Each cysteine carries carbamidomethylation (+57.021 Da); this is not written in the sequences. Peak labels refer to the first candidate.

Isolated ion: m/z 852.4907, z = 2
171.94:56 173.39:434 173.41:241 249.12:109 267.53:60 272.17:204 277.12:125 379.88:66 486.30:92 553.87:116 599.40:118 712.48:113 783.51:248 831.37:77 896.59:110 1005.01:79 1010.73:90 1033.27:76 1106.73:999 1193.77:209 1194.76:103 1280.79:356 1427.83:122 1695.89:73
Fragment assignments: 272.17: y2 +PR, 486.30: y4 +TL, 599.40: y5 +L, 712.48: y6 +L, 783.51: y7 +A, 896.59: y8 +L, 1106.73: y10 +PL, 553.87: y10++, 1193.77: y11 +S, 1280.79: y12 +S, 277.12: b2 +EF, 249.12: a2
Rank 1: EFFSSPLLALLTLPR
Confidence: high, 99%
Molecular formula: C82H130N18O21
Theoretical neutral mass: 1702.9658 Da
Backbone bonds with an ion: 10 of 14
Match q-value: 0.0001
Protein: Anion-transporting ATPase (FEAC_18510, A0A0D8FVU0)
Residues the ladder does not order: E1-F2, P6-L7, T12-L13, P14-R15

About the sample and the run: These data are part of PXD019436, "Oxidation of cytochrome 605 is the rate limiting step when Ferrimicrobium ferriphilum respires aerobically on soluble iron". Organism of origin: Ferrimicrobium acidiphilum DSM 19497. Sample details: run type: fraction series; strain: DSM 19497; material: cells; fraction: basic reverse phase fraction 10. Proteins were proteolysed with trypsin. Instrument = Orbitrap Fusion; fragmentation = HCD.